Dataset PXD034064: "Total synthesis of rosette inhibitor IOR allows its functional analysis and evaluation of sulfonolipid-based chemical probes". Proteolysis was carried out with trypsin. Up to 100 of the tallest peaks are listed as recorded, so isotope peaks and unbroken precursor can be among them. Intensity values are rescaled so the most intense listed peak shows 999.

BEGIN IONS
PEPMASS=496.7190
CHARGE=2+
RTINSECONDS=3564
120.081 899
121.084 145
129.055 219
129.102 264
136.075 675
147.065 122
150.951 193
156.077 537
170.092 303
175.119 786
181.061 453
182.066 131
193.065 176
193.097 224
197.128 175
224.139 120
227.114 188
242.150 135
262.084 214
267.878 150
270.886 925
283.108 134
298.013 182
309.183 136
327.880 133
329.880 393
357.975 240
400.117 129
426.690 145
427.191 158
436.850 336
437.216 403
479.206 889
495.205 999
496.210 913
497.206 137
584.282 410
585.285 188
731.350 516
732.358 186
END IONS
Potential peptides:
  NM(+15.99)FFFDR - 98%
Modified residues: oxidation on M2 | Formula: C46H61N11O12S | Calculated monoisotopic mass: 991.4222 Da | Intensity explained: 27% | Bonds covered: 4 of 6 | Source protein: EF-hand domain-containing protein (PTSG_00602, F2TWY3) | Taxon: Salpingoeca rosetta | Order taken from the database: N1-M2, F5-D6
Fragment assignments: 120.081 [imm(F)]; 175.119 [y1]; 731.350 [y5]; 584.282 [y4]; 437.216 [y3]; 262.084 [b2]; 585.285 [y4 M+1]; 732.358 [y5 M+1]; 121.084 [imm(F) M+1]